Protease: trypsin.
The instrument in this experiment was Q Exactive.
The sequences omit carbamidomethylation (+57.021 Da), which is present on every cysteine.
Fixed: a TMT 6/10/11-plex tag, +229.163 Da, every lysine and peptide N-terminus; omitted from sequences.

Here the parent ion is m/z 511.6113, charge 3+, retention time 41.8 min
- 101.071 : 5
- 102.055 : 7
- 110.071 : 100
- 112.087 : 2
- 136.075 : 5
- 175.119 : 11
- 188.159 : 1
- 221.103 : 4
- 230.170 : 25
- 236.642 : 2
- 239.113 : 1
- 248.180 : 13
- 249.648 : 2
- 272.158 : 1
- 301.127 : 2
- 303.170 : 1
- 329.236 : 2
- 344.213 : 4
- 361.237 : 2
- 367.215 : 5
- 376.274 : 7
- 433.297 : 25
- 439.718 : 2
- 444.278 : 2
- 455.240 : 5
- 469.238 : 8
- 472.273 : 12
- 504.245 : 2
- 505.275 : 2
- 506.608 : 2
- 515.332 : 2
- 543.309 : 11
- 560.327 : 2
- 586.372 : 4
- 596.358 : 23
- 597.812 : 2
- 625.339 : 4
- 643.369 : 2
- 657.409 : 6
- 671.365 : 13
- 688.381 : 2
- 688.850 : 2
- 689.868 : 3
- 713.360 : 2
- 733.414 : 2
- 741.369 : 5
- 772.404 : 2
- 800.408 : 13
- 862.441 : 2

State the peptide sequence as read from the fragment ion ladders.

The precursor ion at m/z 511.6113 carries charge 3+, so its neutral mass is 1531.812 Da.

y ladder, starting at 19.018 for water plus a proton, read from the C-terminus:
y1 376.274: +357.256 = K(+229.16)
y2 433.297: +57.023 = G
y3 596.358: +163.061 = Y
y4 733.414: +137.056 = H
Subtract the last y ion from the whole peptide (MH+): 799.41 = a gap of unknown composition

b ions, from the N-terminus, starting at a proton (1.007):
b1 344.213: +343.206 = N with the terminal +229.16
b2 472.273: +128.060 = Q
b3 543.309: +71.036 = A
b4 671.365: +128.056 = Q
b5 800.408: +129.043 = E

The spectrum matches NQAQEHYGK, whose calculated mass is 1531.815 Da.

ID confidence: 99%
Matched peaks:
376.274	y1 +K
433.297	y2 +G
596.358	y3 +Y
733.414	y4 +H
367.215	y4(2+)
344.213	b1 +N
472.273	b2 +Q
543.309	b3 +A
671.365	b4 +Q
800.408	b5 +E
469.238	b6(2+) +H
455.240	b2-NH3
444.278	a2
643.369	a4
301.127	int HY
101.071	imm Q
102.055	imm E
110.071	imm H
136.075	imm Y
230.170	cleaved tag